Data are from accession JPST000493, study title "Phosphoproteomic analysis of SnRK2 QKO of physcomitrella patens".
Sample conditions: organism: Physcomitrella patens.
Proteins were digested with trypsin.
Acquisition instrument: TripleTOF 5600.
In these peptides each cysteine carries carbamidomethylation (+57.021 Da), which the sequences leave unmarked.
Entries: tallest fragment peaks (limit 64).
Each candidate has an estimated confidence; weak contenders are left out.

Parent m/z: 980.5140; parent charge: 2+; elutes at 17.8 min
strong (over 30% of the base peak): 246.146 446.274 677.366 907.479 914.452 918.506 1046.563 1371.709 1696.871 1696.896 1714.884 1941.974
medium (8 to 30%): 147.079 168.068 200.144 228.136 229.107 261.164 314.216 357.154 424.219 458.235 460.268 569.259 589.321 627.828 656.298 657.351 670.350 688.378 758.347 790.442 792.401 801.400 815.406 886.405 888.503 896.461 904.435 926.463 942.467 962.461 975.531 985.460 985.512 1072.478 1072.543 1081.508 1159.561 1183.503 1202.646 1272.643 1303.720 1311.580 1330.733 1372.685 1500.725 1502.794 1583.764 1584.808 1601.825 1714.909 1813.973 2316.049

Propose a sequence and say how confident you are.
QTDIQATGVASSLVETIVQ (99%)

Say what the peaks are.
147.079 [y1], 228.136 [y2-H2O], 246.146 [y2], 460.268 [y4], 569.259 [b5-NH3], 589.321 [y5], 688.378 [y6], 888.503 [y8], 896.461 [b9-H2O], 914.452 [b9], 975.531 [y9], 985.512 [b10], 1046.563 [y10], 1072.543 [b11], 1159.561 [b12], 1202.646 [y12], 1272.643 [b13], 1303.720 [y13], 1371.709 [b14], 1500.725 [b15], 1502.794 [y15], 1583.764 [b16-H2O], 1601.825 [b16], 1696.871 [b17-H2O], 1714.884 [b17], 1813.973 [b18]

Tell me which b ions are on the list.
b9, b10, b11, b12, b13, b14, b15, b16, b17 and b18.

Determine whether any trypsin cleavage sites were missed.
None were missed.

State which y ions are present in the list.
y1, y2, y4, y5, y6, y8, y9, y10, y12, y13 and y15.

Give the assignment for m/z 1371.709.
m/z 1371.709, ion b14, the first 14 residues (QTDIQATGVASSLV), charge 1+.